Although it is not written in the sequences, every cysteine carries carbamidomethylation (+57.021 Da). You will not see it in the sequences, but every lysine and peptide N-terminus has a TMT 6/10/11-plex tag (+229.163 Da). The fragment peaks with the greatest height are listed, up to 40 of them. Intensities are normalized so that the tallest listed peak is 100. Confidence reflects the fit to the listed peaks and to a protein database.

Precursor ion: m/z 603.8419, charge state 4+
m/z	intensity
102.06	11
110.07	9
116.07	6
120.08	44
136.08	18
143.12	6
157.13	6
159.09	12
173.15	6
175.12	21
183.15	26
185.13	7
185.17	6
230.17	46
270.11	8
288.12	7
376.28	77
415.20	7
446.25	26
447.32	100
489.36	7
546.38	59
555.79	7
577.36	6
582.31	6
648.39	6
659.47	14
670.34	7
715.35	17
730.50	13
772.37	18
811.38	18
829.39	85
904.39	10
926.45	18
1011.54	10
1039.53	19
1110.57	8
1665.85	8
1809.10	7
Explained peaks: 376.28: y1 +K | 447.32: y2 +A | 546.38: y3 +V | 659.47: y4 +L | 730.50: y5 +A | 446.25: b2 +SE | 715.35: b5 +PGD | 772.37: b6 +G | 829.39: b7 +G | 926.45: b8 +P | 1039.53: b9 +I | 1110.57: b10 +A | 582.31: b4-H2O | 811.38: b7-H2O | 1011.54: a9 | 157.13: int IA-CO | 185.13: int IA | 270.11: int PGD | 288.12: int TAD | 102.06: Imm-E | 230.17: tag ion
Sequences that fit:
#1 SEPGDGGPIATTADLAALVAK (prob. 99%)
Mods: only the fixed ones
Calculated monoisotopic mass: 2411.3313 Da
Matched intensity: 72%
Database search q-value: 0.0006
Source protein: Ribosomal RNA small subunit methyltransferase H (rsmH, Q0K6L6)
Location: 177-197
Organism: Cupriavidus necator
Precursor neutral mass: 2411.338 Da
Order not shown by the fragments: S1-E2, P3-D5, T11-A16

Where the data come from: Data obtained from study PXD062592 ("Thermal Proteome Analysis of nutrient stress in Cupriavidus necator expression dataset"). Derived from Cupriavidus necator H16. Proteolysis was carried out with trypsin. MS instrument: Q Exactive. Where isotope peaks gave a fragment's charge, it was converted to its singly charged m/z.